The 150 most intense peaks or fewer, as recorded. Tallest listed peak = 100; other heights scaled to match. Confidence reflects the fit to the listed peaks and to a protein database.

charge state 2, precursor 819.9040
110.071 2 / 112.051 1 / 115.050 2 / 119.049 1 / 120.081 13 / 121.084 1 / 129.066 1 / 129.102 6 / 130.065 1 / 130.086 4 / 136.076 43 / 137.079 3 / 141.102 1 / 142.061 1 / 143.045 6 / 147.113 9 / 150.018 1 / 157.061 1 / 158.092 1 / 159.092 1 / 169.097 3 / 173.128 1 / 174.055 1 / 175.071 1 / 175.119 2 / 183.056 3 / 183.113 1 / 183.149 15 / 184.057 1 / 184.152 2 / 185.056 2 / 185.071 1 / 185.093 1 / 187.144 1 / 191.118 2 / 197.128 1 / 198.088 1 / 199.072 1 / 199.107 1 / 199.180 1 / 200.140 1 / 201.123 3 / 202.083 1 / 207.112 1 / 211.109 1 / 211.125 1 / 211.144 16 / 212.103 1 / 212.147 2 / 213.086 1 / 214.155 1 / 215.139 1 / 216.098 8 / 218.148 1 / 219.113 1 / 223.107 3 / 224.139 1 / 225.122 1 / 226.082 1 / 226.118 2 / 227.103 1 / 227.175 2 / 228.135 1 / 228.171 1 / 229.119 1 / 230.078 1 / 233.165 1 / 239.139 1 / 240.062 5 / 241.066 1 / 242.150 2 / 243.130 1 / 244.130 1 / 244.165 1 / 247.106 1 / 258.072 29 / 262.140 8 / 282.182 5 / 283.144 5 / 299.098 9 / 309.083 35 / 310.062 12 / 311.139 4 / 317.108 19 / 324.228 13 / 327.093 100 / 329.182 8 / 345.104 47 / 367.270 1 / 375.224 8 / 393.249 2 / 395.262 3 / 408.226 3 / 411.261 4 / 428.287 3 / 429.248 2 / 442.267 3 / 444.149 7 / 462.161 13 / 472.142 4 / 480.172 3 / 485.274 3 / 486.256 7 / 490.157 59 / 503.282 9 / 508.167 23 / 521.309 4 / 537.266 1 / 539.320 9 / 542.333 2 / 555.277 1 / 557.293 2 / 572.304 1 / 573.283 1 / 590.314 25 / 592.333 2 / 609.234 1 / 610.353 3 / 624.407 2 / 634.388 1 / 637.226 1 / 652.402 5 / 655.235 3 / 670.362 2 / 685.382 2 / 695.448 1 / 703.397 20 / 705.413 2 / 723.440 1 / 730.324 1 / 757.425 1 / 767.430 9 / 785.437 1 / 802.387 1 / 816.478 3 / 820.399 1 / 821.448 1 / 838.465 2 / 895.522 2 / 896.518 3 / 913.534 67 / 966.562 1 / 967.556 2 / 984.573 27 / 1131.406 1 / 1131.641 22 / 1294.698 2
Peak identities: 147.113: y1 +K; 262.140: y2 +D; 375.224: y3 +L; 503.282: y4 +Q; 590.314: y5 +S; 703.397: y6 +L; 816.478: y7 +I; 913.534: y8 +P; 984.573: y9 +A; 1131.641: y10 +F; 1294.698: y11 +Y; 143.045: b1 +(+27.99)-N; 258.072: b2 +D; 345.104: b3 +S; 508.167: b4 +Y; 655.235: b5 +F; 129.102: y1-H2O; 130.086: y1-NH3; 244.130: y2-H2O; 485.274: y4-H2O; 486.256: y4-NH3; 572.304: y5-H2O; 573.283: y5-NH3; 685.382: y6-H2O; 895.522: y8-H2O; 966.562: y9-H2O; 240.062: b2-H2O; 327.093: b3-H2O; 490.157: b4-H2O; 637.226: b5-H2O; 115.050: a1; 230.078: a2; 317.108: a3; 480.172: a4; 141.102: int(AP-CO); 169.097: int(AP); 173.128: int(LS-CO); 183.113: int(LS-H2O); 183.149: int(PI-CO); 191.118: int(FA-CO); 198.088: int(SQ-H2O); 199.180: int(IL-CO); 201.123: int(LS); 211.144: int(PI); 214.155: int(QL-CO); 216.098: int(SQ); 219.113: int(FA); 227.175: int(IL); 229.119: int(LD); 242.150: int(QL); 282.182: int(API); 283.144: int(YF-CO); 311.139: int(YF); 324.228: int(PIL); 329.182: int(LSQ); 395.262: int(APIL); 411.261: int(PILS); 429.248: int(FAPI); 442.267: int(ILSQ); 539.320: int(PILSQ); 652.402: int(PILSQL); 120.081: Imm-F; 136.076: Imm-Y; 121.084: Imm-F iso1; 137.079: Imm-Y iso1; 184.152: int(PI-CO) iso1; 212.147: int(PI) iso1; 241.066: b2-H2O iso1
Peptide: (+27.99)-NDSYFAPILSQLDK
Match confidence: probable, 90%
Mass error: -0.2 ppm
Share of listed intensity explained: 81%
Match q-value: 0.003
Species: Spodoptera frugiperda
Neutral mass: 1637.793 Da
Order taken from the database: none

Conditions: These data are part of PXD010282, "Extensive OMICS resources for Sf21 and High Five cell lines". Species in the dataset: Spodoptera frugiperda and Trichoplusia ni. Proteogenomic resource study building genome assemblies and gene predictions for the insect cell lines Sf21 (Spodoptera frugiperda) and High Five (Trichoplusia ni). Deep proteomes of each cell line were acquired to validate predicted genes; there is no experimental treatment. Conditions of this sample: strain: Sf21; material: cells; extract: tryptic peptides, high pH reversed-phase prefractionated; method: MaxQuant Andromeda peak list, HCD FTMS. The digesting enzyme was trypsin. Where isotope peaks gave a fragment's charge, it was converted to its singly charged m/z.